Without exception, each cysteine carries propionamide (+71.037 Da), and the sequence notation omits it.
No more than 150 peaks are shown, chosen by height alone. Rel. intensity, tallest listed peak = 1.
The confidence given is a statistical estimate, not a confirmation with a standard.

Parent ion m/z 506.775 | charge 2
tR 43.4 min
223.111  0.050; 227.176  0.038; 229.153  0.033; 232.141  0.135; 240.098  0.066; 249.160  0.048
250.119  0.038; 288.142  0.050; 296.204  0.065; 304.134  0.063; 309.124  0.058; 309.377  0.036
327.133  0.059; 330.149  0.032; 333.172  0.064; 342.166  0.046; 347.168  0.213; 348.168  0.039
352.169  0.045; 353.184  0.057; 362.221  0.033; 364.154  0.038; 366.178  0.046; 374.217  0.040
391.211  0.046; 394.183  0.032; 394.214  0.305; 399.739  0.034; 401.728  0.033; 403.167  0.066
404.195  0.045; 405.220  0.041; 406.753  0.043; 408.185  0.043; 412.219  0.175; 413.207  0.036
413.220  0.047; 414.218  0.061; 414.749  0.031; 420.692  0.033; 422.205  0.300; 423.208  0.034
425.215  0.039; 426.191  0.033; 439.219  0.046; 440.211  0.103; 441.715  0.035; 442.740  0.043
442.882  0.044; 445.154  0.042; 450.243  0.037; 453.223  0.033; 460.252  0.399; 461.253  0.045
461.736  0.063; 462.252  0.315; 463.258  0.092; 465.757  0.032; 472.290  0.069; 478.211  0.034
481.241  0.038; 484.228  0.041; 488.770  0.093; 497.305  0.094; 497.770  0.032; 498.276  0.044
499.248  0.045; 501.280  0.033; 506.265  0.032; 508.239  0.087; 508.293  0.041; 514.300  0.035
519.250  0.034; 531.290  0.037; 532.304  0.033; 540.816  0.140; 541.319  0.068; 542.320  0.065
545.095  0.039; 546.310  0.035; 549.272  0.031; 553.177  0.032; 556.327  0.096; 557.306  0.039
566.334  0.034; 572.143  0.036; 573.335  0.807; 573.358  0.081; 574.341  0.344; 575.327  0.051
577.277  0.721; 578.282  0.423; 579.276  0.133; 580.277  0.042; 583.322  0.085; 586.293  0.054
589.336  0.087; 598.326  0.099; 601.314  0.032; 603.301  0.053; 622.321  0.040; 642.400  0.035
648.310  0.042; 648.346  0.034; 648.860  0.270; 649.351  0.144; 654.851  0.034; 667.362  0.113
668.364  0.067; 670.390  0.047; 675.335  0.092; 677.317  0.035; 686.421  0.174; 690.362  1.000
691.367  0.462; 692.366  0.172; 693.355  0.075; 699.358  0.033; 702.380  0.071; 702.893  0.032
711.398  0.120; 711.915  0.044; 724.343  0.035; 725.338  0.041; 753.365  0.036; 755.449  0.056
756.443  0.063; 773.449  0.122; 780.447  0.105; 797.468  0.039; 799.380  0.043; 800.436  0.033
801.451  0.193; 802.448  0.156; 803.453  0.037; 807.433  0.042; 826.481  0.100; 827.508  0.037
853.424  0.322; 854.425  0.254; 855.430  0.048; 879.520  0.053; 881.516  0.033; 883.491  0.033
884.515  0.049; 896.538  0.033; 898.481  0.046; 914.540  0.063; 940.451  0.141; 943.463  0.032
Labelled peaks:
573.335  y5
460.252  y4
574.341  y5 isotope
422.205  b5-H2O
347.168  y3
412.219  a5
686.421  y6
232.141  y2
773.449  y7
440.211  b5
826.481  y8-H2O
240.098  b3
327.133  b4
309.124  b4-H2O
755.449  y7-H2O
413.220  a5 isotope
461.253  y4 isotope
423.208  b5-H2O isotope
497.770  parent-H2O++
Call: E[Dehydrated]GASILLDGR - tentative, 55%; EGAS[Dehydrated]ILLDGR - speculative, 25%

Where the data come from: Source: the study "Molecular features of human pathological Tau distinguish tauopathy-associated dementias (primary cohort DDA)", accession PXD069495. The sample is from Homo sapiens. Conditions of this sample: material: cerebral cortex; clinical group: chronic traumatic encephalopathy; extract: sarkosyl-insoluble fraction. Proteins were subjected to digestion with trypsin. Data were collected on timsTOF Pro.